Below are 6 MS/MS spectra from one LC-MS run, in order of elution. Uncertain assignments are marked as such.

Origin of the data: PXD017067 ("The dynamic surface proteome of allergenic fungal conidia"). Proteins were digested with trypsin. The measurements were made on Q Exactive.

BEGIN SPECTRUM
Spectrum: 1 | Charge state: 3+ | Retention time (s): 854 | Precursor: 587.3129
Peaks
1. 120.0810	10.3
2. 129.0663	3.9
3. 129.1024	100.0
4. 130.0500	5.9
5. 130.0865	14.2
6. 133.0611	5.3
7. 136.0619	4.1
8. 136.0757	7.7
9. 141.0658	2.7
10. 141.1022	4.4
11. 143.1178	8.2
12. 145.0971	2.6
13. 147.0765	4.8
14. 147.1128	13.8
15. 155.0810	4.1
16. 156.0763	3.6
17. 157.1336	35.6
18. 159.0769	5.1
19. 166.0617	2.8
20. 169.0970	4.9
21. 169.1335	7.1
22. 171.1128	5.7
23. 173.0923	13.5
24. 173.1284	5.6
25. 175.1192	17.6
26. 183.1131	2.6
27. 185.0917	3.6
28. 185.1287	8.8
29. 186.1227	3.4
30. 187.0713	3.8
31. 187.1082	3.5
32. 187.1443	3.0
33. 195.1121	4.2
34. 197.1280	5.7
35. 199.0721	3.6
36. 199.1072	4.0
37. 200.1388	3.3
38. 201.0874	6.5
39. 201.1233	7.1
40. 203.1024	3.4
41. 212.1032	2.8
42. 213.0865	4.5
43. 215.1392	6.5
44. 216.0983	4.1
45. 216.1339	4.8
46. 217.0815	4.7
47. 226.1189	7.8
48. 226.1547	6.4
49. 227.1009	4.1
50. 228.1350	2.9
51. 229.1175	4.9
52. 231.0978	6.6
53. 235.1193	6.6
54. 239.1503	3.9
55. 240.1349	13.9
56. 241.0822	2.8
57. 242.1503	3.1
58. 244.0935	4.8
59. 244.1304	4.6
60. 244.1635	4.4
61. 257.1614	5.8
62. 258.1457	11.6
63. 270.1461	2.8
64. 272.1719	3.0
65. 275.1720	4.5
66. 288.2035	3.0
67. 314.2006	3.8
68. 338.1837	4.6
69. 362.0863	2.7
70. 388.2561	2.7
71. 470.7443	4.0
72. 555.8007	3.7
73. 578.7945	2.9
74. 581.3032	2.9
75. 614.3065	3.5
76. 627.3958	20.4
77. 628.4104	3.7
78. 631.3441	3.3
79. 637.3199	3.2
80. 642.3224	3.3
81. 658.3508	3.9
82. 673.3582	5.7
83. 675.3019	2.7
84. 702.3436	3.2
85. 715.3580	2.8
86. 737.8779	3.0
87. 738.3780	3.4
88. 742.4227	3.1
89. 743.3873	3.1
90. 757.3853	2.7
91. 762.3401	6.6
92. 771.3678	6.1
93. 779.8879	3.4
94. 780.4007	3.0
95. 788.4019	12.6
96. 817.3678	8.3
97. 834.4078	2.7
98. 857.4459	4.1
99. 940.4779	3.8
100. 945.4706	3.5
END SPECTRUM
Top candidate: no confident match
Observed mass: 1758.917 Da

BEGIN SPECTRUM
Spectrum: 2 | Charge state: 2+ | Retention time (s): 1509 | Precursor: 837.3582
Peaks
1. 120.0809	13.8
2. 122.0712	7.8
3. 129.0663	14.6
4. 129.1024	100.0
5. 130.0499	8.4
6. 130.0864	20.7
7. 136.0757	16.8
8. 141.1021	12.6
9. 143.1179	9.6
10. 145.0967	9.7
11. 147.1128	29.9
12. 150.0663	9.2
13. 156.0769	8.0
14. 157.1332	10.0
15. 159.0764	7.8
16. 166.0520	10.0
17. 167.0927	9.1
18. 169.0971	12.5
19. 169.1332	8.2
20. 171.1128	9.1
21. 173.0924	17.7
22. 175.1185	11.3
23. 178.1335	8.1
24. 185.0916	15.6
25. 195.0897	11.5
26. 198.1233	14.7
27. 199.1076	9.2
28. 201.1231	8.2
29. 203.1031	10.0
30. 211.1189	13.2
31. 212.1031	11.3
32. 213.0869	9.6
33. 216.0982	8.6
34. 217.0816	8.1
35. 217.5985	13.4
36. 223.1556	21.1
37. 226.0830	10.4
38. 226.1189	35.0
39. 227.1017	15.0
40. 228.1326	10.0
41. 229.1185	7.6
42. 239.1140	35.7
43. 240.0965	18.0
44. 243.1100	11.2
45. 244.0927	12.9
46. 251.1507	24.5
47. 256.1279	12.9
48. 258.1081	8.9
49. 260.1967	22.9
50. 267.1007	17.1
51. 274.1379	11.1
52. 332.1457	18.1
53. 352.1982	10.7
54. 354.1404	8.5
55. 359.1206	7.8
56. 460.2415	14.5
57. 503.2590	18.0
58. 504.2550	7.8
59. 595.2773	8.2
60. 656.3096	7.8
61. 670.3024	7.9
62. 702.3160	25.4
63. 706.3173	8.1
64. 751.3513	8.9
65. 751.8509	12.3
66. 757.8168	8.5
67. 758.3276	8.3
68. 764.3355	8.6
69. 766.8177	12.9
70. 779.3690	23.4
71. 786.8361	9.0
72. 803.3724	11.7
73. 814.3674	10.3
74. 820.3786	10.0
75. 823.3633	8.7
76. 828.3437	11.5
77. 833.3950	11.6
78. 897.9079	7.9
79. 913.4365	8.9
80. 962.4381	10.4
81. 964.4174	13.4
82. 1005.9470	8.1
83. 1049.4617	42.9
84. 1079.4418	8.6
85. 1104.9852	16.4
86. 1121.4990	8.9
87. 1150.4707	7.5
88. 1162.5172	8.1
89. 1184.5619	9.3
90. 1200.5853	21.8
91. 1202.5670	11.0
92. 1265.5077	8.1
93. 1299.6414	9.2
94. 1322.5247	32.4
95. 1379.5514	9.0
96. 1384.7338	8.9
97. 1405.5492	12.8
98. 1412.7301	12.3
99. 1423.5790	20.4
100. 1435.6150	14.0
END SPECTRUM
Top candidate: no peptide assigned
Observed mass: 1672.702 Da

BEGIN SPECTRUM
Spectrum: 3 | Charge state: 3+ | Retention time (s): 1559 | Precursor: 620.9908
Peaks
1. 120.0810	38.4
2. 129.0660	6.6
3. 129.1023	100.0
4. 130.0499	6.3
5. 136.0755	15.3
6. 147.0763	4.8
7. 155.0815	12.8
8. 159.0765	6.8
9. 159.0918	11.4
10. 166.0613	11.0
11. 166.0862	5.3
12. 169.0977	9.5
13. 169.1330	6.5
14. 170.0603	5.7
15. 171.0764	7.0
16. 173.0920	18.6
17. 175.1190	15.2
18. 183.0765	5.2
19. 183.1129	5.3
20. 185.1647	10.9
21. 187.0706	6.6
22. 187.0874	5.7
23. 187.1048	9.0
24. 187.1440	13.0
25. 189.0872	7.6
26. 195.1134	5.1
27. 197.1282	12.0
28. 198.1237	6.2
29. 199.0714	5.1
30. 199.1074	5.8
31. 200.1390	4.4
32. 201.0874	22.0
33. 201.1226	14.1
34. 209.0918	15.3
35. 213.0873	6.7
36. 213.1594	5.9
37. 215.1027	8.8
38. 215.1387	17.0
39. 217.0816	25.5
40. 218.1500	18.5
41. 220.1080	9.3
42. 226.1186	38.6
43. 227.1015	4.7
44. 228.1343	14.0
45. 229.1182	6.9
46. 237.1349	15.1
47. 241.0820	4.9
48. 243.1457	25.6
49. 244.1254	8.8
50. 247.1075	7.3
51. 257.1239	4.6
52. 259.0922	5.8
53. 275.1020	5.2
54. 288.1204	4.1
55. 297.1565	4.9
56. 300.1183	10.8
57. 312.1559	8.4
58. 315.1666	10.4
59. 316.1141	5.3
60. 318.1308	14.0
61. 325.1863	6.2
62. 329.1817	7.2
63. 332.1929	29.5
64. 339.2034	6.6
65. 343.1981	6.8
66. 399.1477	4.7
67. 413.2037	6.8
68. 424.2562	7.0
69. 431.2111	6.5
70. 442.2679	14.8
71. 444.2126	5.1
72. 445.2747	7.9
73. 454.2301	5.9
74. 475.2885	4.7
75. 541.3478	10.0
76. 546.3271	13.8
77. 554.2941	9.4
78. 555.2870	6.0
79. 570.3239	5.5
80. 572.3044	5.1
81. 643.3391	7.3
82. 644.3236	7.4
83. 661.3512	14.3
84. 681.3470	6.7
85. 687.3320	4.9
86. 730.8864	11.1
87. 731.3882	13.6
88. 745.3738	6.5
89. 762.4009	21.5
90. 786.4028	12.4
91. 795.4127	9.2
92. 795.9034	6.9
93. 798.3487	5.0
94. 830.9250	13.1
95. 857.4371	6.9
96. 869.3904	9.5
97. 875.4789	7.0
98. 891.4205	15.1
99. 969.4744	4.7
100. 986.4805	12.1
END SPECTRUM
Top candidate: no peptide assigned
Observed mass: 1859.951 Da

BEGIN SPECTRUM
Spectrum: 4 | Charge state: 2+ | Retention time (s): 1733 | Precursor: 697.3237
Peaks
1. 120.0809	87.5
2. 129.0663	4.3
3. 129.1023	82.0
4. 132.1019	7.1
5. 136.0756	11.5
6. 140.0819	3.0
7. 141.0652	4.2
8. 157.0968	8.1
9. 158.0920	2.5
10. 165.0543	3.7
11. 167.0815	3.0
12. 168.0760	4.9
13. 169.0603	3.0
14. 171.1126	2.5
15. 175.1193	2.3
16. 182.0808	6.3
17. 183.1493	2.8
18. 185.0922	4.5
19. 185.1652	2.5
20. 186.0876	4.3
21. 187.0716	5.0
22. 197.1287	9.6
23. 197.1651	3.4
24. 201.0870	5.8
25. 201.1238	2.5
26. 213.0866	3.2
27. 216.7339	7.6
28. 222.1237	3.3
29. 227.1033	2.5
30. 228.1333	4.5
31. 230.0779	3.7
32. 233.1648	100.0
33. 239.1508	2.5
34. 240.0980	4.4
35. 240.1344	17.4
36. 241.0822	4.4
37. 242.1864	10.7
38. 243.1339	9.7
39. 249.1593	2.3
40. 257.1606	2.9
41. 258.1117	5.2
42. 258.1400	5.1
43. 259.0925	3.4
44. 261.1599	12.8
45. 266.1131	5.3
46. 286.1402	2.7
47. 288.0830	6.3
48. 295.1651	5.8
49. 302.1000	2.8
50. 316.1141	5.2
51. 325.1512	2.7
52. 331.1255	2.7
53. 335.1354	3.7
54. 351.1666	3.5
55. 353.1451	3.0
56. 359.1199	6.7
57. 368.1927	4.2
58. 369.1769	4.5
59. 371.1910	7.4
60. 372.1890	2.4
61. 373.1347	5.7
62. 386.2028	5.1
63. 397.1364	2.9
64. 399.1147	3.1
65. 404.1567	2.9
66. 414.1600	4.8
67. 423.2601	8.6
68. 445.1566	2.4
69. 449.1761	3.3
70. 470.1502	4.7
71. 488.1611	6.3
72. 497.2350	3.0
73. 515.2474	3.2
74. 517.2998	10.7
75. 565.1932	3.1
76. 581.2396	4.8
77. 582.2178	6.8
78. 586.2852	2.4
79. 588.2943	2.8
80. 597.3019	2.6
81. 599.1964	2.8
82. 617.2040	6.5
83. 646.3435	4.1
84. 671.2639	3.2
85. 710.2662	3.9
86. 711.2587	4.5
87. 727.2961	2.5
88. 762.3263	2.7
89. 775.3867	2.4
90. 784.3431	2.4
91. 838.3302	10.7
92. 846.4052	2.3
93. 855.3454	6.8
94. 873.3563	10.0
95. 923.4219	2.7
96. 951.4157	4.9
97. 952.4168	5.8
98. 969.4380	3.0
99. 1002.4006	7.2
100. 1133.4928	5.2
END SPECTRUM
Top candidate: FIGDDAEEKQEL - 0.75
Observed mass: 1392.633 Da
Fragment ions: 120.0809 -> F immonium, 132.1019 -> y1, 233.1648 -> a2, 243.1339 -> y2-H2O, 261.1599 -> b2, 286.1402 -> internal IGD, 288.0830 -> internal GDD, 302.1000 -> internal DDA, 316.1141 -> internal DAE, 359.1199 -> internal GDDA, 368.1927 -> internal EKQ-H2O, 371.1910 -> y3-H2O, 386.2028 -> internal EKQ, 445.1566 -> internal DAEE, 515.2474 -> internal EEKQ, 517.2998 -> y4, 646.3435 -> y5, 775.3867 -> y6, 846.4052 -> y7, 1133.4928 -> b10

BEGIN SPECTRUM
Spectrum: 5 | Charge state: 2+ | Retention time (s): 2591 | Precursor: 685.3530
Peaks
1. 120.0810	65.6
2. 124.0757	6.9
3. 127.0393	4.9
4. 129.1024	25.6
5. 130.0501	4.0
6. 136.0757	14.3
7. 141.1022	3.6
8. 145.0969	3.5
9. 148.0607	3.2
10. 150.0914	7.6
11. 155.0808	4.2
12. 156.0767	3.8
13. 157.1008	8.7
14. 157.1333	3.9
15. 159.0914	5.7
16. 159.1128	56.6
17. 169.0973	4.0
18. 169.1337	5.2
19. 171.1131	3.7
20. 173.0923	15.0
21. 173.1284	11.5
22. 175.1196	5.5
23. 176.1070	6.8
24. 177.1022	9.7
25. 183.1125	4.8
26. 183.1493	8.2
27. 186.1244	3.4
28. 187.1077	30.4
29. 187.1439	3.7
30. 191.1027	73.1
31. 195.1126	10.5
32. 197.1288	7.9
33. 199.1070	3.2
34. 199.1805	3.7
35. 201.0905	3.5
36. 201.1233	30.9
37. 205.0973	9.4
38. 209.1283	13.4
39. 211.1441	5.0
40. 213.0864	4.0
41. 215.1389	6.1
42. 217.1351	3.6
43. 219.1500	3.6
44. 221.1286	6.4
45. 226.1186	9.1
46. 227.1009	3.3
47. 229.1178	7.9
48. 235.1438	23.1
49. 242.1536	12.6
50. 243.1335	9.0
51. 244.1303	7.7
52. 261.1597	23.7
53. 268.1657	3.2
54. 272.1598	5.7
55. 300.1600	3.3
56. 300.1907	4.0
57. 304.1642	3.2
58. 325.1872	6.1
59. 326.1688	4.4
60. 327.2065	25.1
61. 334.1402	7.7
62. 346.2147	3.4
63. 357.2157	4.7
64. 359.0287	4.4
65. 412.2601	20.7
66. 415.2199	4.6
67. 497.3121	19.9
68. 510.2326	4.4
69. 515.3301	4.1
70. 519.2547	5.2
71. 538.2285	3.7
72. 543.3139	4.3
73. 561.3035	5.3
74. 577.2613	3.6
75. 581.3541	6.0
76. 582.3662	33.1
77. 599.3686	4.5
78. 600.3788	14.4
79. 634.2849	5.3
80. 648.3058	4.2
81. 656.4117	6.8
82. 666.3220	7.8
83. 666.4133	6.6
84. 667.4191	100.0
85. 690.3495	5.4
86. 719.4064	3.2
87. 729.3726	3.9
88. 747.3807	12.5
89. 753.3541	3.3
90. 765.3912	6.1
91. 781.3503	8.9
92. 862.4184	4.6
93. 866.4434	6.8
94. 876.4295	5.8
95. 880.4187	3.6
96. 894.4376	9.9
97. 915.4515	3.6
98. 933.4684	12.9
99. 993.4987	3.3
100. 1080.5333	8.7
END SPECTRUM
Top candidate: SVLDKGFEGFVTA - 0.85
Molecular formula: C63H96N14O20 | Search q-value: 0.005 | Observed mass: 1368.691 Da | Order taken from the database: S1-V2, G6-G9, T12-A13
Fragment ions: 120.0810 -> F immonium, 159.1128 -> a2, 169.0973 -> b2-H2O, 173.0923 -> y2-H2O, 187.1077 -> b2, 191.1027 -> y2, 272.1598 -> y3-H2O, 300.1907 -> b3, 304.1642 -> internal GFV, 334.1402 -> internal GFE, 357.2157 -> internal LDK, 415.2199 -> b4, 543.3139 -> b5, 915.4515 -> b9-H2O, 933.4684 -> b9, 1080.5333 -> b10

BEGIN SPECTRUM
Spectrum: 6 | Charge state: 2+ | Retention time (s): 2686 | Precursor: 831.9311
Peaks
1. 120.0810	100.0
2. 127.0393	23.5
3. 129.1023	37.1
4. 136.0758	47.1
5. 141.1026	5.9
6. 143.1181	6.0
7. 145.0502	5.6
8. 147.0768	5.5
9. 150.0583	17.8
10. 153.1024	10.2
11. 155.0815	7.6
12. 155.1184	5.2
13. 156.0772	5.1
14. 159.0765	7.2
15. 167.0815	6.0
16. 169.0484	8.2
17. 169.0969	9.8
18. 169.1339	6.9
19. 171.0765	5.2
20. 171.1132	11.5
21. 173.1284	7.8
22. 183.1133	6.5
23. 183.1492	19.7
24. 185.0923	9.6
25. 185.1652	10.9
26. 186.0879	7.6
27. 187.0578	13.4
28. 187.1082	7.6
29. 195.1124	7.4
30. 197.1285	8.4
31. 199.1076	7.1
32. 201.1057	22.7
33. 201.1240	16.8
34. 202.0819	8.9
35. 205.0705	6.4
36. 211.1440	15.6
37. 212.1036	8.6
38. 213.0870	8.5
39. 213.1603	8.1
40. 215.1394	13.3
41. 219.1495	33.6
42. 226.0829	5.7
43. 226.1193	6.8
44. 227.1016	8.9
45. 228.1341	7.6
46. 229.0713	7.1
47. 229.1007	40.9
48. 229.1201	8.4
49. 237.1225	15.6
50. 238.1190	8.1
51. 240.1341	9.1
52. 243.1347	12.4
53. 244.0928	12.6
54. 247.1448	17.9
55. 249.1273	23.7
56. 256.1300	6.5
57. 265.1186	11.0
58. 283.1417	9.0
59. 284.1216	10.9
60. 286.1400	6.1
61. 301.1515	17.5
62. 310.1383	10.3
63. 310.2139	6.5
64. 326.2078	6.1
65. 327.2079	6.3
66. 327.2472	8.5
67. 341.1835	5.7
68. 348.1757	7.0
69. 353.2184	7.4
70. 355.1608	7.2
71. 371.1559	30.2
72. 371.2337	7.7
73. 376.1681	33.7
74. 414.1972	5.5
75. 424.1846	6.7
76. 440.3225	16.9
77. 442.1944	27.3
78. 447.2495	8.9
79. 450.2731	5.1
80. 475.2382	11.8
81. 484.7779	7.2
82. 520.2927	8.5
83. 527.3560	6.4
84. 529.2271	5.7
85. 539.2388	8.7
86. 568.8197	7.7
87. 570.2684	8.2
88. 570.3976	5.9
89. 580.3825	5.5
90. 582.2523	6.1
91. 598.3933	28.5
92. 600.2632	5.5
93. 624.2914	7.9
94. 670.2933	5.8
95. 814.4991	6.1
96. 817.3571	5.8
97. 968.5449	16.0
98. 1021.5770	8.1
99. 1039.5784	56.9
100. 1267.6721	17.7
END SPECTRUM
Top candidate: unassigned
Observed mass: 1661.848 Da